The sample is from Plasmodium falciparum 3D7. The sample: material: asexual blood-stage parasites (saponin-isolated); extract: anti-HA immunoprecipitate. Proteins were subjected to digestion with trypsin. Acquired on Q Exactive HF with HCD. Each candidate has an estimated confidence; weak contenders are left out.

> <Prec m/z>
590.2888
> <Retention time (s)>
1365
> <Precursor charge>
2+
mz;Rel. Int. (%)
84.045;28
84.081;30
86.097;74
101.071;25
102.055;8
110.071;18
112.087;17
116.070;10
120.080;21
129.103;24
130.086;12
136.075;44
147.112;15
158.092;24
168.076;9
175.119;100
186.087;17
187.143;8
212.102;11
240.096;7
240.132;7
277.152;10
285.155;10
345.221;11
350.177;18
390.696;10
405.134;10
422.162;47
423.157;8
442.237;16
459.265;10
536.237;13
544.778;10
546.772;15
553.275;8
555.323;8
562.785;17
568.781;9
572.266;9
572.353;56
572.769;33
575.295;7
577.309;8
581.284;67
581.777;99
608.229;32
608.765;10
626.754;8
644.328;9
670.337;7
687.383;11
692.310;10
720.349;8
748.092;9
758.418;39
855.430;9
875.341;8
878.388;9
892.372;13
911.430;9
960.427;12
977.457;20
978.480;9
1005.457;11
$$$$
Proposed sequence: QGVDADINGLR + a sodium ion in place of a proton (+21.982 Da) (site open) (90%)
From protein: Keratin, type I cytoskeletal 9 (KRT9, P35527)
Peak assignments: [(84.045, "imm(Q-NH3)"), (86.097, "imm(L/I)"), (101.071, "a1"), (112.087, "imm(R-NH3)"), (158.092, "a2"), (168.076, "b2-H2O"), (175.119, "y1"), (186.087, "b2"), (285.155, "b3"), (345.221, "y3"), (405.134, "b4-NH3"), (422.162, "b4"), (442.237, "y4-NH3"), (459.265, "y4"), (555.323, "y5-NH3"), (572.353, "y5"), (581.284, "prec-H2O++"), (581.777, "prec-NH3++"), (608.229, "b6"), (687.383, "y6"), (758.418, "y7"), (875.341, "b9-NH3"), (878.388, "y8-NH3"), (892.372, "b9"), (977.457, "y9-NH3"), (1005.457, "b10")]